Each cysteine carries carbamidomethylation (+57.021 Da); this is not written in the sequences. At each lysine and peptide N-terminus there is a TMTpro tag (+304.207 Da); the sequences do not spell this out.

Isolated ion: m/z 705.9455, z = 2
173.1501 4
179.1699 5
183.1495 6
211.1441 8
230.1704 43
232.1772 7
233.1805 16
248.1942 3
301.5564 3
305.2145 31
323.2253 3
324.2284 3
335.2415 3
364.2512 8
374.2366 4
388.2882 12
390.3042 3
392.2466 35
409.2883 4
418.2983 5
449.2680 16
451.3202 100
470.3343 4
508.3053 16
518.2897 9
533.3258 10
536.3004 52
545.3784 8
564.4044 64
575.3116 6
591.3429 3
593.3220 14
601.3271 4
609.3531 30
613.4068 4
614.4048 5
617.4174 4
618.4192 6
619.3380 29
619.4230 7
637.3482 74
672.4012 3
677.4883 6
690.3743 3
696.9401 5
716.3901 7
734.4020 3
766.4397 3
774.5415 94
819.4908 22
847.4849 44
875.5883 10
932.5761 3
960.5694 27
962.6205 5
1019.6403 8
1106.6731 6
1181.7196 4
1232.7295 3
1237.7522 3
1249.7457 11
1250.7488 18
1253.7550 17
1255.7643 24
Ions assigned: [(451.3202, "y1"), (564.4044, "y2"), (677.4883, "y3"), (774.5415, "y4"), (875.5883, "y5"), (962.6205, "y6"), (1019.6403, "y7"), (392.2466, "b1"), (449.2680, "b2"), (536.3004, "b3"), (637.3482, "b4"), (734.4020, "b5"), (847.4849, "b6"), (960.5694, "b7"), (518.2897, "b3-H2O"), (619.3380, "b4-H2O"), (716.3901, "b5-H2O"), (364.2512, "a1"), (508.3053, "a3"), (609.3531, "a4"), (819.4908, "a6"), (932.5761, "a7"), (696.9401, "precursor-H2O++"), (183.1495, "int. PI-CO"), (211.1441, "int. PI"), (324.2284, "int. PIL"), (305.2145, "whole tag")]
Peptide candidates:
  SGSTPILK - 99%
Molecular formula: C51[13C]14H113N11[15N]4O18; Mass error: +1.8 ppm; Matched intensity: 71%; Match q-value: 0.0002; From protein: Protein Niban 2 (Niban2, B4F7E8); Taxon: Rattus norvegicus; Order taken from the database: none

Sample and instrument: The material is from Rattus norvegicus. The sample: material: whole brain. The sample was digested using trypsin. Acquired on Orbitrap Fusion with HCD.